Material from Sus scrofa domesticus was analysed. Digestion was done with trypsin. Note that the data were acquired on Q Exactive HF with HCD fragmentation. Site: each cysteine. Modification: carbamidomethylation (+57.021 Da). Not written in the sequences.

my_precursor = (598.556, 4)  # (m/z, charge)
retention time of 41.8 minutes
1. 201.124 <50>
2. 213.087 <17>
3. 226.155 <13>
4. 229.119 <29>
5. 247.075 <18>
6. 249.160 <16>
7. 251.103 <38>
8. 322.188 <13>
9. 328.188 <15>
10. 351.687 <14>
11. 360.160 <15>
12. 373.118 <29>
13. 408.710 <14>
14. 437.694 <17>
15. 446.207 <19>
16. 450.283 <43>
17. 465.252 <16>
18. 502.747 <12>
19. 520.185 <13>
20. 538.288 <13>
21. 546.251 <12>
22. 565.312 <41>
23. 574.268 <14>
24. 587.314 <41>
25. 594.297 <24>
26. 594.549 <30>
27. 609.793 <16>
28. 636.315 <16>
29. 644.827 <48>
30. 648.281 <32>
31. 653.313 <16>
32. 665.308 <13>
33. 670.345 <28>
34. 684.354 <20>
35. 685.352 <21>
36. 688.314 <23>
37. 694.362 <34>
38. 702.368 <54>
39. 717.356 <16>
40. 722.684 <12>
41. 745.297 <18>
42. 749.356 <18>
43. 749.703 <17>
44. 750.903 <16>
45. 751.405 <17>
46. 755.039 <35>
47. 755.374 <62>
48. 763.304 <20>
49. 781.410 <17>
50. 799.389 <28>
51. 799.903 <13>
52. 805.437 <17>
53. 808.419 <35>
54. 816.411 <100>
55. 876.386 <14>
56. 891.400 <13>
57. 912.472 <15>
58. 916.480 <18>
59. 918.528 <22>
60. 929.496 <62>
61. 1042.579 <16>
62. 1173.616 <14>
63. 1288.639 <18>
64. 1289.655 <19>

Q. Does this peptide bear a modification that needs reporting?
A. No.

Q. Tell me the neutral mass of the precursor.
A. The calculation (m/z − 1.00728) × 4 returns 2390.195 Da.

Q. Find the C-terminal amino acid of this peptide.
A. Residue: lysine (K).

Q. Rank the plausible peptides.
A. KPDCFKDLVDMLLNHDRFK, probability 0.99

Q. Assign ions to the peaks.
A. 450.28 [y3 +RFK], 565.31 [y4 +D], 702.37 [y5 +H], 351.69 [y5^2], 816.41 [y6 +N], 408.71 [y6^2], 929.50 [y7 +L], 465.25 [y7^2], 1042.58 [y8 +L], 1173.62 [y9 +M], 587.31 [y9^2], 1288.64 [y10 +D], 644.83 [y10^2], 694.36 [y11^2 +V], 750.90 [y12^2 +L], 808.42 [y13^2 +D], 722.68 [y17^3], 755.04 [y18^3 +P], 226.16 [b2 +KP], 648.28 [b5 +DCF], 891.40 [b7 +KD], 446.21 [b7^2], 502.75 [b8^2 +L], 609.79 [b10^2 +VD], 799.39 [y6-NH3], 912.47 [y7-NH3], 636.32 [y10-NH3^2], 799.90 [y13-NH3^2], 437.69 [b7-NH3^2], 594.30 [precursor-NH3^4], 201.12 [int DL-CO], 213.09 [int PD], 229.12 [int DL], 247.08 [int DM], 328.19 [int DLV], 360.16 [int DML], 373.12 [int PDC], 520.19 [int PDCF], 763.30 [int PDCFKD], 594.55 [precursor-NH3^4 iso1], 751.41 [y12^2 iso1], 755.37 [y18^3 iso1]

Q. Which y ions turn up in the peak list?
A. y3, y4, y5, y6, y7, y8, y9, y10, y11, y12, y13, y17 and y18.

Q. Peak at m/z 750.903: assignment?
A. m/z 750.903 is identified as y12^2, representing the last 12 residues (LVDMLLNHDRFK), charge 2+.